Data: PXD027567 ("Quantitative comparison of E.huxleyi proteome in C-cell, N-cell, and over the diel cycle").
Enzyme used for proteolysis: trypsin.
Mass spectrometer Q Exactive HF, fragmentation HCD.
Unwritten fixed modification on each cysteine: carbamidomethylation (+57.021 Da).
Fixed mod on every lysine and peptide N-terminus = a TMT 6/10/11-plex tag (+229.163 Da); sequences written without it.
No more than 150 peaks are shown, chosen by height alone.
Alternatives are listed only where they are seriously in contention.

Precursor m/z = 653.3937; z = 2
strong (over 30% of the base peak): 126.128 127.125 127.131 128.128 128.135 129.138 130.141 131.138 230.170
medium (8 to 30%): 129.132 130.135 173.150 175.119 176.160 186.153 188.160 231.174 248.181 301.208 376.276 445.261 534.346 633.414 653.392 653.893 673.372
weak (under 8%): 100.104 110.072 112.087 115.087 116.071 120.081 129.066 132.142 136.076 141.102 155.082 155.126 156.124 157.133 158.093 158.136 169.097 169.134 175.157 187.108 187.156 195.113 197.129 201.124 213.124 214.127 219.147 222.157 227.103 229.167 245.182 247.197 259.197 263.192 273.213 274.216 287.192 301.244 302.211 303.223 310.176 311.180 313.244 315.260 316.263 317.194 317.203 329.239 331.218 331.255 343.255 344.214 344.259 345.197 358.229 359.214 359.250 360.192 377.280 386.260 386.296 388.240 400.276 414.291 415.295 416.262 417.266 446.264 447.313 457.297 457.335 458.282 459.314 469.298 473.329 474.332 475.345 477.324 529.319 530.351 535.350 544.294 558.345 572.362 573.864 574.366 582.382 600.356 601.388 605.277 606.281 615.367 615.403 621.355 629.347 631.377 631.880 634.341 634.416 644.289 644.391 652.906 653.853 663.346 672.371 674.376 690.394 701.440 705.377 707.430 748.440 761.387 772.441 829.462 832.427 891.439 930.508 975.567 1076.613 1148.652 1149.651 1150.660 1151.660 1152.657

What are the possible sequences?
TGGIDVGTK (very strong)

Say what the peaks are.
tag reporter at 126.128, tag reporter at 127.125, tag reporter at 127.131, tag reporter at 128.128, tag reporter at 128.135, tag reporter at 129.132, tag reporter at 129.138, tag reporter at 130.135, tag reporter at 130.141, tag reporter at 131.138, tag reporter M+1 at 132.142, intact tag at 230.170, intact tag M+1 at 231.174, a1 at 303.223, b1 at 331.218, y1-NH3 at 359.250, y1 at 376.276, y1 M+1 at 377.280, b2 at 388.240, b3 at 445.261, b3 M+1 at 446.264, y2-H2O at 459.314, y2 at 477.324, a4 at 530.351, y3 at 534.346, y3 M+1 at 535.350, b4 at 558.345, y4-H2O at 615.403, y4 at 633.414, y4 M+1 at 634.416, p-H2O^2 at 644.391, p^2 at 653.392, p^2 M+1 at 653.893, b5 at 673.372, b5 M+1 at 674.376, y5 at 748.440, b6 at 772.441, b7 at 829.462, b8 at 930.508, y8 at 975.567

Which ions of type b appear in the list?
b1, b2, b3, b4, b5, b6, b7 and b8.